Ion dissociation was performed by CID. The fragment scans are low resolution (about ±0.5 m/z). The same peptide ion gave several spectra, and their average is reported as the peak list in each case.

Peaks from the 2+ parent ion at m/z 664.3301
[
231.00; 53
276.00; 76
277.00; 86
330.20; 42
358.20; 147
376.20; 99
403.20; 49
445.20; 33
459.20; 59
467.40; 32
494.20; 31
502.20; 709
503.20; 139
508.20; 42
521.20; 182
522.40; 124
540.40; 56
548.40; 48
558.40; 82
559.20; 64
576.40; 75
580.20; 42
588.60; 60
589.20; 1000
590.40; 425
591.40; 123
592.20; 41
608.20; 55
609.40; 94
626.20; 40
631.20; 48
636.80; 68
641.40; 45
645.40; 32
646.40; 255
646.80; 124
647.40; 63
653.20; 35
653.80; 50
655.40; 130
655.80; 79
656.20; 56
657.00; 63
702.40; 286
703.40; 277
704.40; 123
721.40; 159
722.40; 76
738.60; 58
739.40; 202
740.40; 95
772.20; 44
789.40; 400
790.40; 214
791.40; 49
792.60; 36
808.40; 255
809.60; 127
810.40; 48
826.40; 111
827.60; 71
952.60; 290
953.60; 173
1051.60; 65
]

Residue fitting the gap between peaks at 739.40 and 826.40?
The distance between the peaks is 87.00, which fits the residue mass of serine (S), 87.03.

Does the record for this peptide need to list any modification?
Modifications to report: none.

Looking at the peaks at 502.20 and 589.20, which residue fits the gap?
It works out to 87.00, which fits serine (S) (residue mass 87.03).

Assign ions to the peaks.
277.00 b2
358.20 b3-H2O
376.20 b3
502.20 y4
503.20 y4 iso1
521.20 b4-H2O
589.20 y5
608.20 b5-H2O
626.20 b5
655.40 precursor-H2O^2+
702.40 y6
721.40 b6-H2O
722.40 b6-H2O iso1
739.40 b6
740.40 b6 iso1
789.40 y7
790.40 y7 iso1
808.40 b7-H2O
809.60 b7-H2O iso1
826.40 b7
827.60 b7 iso1
952.60 y8
953.60 y8 iso1
1051.60 y9

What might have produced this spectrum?
  EFVYSLSPETR, confident, 99%

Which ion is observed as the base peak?
You are looking at y5 at m/z 589.20, which corresponds to the last 5 residues (SPETR), charge 1+.